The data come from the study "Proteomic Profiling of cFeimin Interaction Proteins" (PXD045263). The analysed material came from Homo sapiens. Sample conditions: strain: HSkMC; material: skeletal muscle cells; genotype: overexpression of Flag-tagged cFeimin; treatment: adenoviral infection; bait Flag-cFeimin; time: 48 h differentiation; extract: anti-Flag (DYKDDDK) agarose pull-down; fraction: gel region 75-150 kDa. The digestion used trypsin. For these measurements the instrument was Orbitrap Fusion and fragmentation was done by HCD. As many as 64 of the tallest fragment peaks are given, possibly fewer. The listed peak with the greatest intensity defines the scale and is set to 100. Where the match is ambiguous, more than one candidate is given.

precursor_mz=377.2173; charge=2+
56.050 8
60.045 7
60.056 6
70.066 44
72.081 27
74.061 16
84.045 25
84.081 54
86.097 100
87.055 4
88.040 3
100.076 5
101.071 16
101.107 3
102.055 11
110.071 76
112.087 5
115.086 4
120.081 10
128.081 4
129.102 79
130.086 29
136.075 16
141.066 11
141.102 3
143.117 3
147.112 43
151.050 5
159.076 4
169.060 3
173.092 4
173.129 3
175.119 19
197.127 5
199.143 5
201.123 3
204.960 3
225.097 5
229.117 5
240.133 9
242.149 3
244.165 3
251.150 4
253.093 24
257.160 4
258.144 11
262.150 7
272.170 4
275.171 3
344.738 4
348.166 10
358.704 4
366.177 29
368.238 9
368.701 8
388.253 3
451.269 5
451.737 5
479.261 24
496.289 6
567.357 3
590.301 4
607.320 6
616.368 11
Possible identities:
* HLVEAGK 60%
Neutral mass: 752.420 Da
Fragment annotation: y1+ = 147.11, y3+ = 275.17, y6+ = 616.37, b2+ = 251.15, b4+ = 479.26, b4++ = 240.13, b6+ = 607.32, y1-H2O+ = 129.10, y1-NH3+ = 130.09, y3-H2O+ = 257.16, y3-NH3+ = 258.14, a4+ = 451.27, precursor-NH3++ = 368.70, imm. V = 72.08, imm. E-H2O = 84.05, imm. K-NH3 = 84.08, imm. L/I = 86.10, imm. K = 101.11, imm. E = 102.06, imm. H = 110.07